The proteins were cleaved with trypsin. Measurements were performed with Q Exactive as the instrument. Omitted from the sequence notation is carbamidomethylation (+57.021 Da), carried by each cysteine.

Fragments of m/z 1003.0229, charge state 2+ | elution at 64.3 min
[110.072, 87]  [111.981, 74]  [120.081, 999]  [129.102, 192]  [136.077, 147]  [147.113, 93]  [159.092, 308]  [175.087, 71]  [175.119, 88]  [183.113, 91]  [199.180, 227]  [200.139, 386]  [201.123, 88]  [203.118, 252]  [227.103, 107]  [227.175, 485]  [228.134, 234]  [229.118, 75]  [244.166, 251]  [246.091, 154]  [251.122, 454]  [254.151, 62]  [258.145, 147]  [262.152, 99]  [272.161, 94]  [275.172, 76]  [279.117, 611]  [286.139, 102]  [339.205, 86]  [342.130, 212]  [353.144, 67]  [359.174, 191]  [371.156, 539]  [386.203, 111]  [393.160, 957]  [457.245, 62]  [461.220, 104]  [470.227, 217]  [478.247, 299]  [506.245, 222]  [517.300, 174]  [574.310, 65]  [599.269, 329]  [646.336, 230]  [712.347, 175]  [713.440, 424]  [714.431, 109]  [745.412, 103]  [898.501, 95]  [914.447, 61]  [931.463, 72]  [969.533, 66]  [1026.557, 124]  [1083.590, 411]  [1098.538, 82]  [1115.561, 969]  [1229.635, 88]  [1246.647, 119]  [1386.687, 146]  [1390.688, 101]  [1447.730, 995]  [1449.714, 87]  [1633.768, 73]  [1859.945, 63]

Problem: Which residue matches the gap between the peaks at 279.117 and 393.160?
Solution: Between the peaks lies a gap of 114.043, matching asparagine (N), for which the residue mass is 114.043.

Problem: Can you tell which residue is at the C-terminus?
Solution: The residue is lysine (K).

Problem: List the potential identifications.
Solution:
  FMNIISALPSGEVELEQK: 0.99

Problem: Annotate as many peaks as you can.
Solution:
| m/z | ion |
|---|---|
| 120.081 | F immonium |
| 129.102 | y(1)-H2O |
| 147.113 | y(1) |
| 251.122 | a(2) |
| 254.151 | int ISA-H2O |
| 258.145 | y(2)-NH3 |
| 272.161 | int ISA |
| 275.172 | y(2) |
| 279.117 | b(2) |
| 286.139 | int GEV |
| 359.174 | int MNI |
| 371.156 | int PSGE |
| 386.203 | y(3)-H2O |
| 393.160 | b(3) |
| 470.227 | int PSGEV |
| 478.247 | a(4) |
| 506.245 | b(4) |
| 517.300 | y(4) |
| 599.269 | int PSGEVE |
| 646.336 | y(5) |
| 745.412 | y(6) |
| 914.447 | y(8)-NH3 |
| 969.533 | b(9)-H2O |
| 1098.538 | y(10)-NH3 |
| 1115.561 | y(10) |

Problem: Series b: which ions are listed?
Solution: b2, b3 and b4.